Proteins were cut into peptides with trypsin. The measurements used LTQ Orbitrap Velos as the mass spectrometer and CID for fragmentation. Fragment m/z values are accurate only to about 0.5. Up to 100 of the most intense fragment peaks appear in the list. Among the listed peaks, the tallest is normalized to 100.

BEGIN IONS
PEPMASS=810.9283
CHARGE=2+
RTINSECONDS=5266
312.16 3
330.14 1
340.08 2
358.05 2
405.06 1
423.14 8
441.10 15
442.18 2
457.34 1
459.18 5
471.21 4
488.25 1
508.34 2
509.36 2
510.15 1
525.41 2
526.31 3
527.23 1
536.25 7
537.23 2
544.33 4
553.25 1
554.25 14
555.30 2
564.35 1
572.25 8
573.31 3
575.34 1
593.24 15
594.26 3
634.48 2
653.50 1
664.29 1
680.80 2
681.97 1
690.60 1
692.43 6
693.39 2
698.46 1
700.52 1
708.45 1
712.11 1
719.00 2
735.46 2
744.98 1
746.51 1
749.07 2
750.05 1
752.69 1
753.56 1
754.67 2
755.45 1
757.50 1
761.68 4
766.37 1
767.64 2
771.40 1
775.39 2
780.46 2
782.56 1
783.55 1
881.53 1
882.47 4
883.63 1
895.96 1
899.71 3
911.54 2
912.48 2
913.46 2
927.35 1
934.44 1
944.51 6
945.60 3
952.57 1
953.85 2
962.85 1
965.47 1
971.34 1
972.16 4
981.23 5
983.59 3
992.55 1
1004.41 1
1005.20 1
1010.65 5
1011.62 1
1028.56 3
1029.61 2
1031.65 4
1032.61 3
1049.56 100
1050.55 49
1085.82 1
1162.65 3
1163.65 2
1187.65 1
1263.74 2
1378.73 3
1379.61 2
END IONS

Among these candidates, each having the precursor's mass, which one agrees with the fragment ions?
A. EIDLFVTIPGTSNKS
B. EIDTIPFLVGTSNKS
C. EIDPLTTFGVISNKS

Candidate B. A count of matched b and y ions gives 11 for A, 15 for B and 6 for C.

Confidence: 0.99
Peaks accounted for: 441.10 = b4-H2O | 459.18 = b4 | 525.41 = y10++ | 536.25 = y5 | 537.23 = y5 iso1 | 544.33 = a5 | 554.25 = b5-H2O | 572.25 = b5 | 573.31 = b5 iso1 | 593.24 = y6 | 594.26 = y6 iso1 | 692.43 = y7 | 693.39 = y7 iso1 | 912.48 = b8-NH3 | 1010.65 = b9-H2O | 1011.62 = b9-H2O iso1 | 1028.56 = b9 | 1029.61 = b9 iso1 | 1031.65 = y10-H2O | 1049.56 = y10 | 1050.55 = y10 iso1 | 1162.65 = y11 | 1163.65 = y11 iso1 | 1378.73 = y13 | 1379.61 = y13 iso1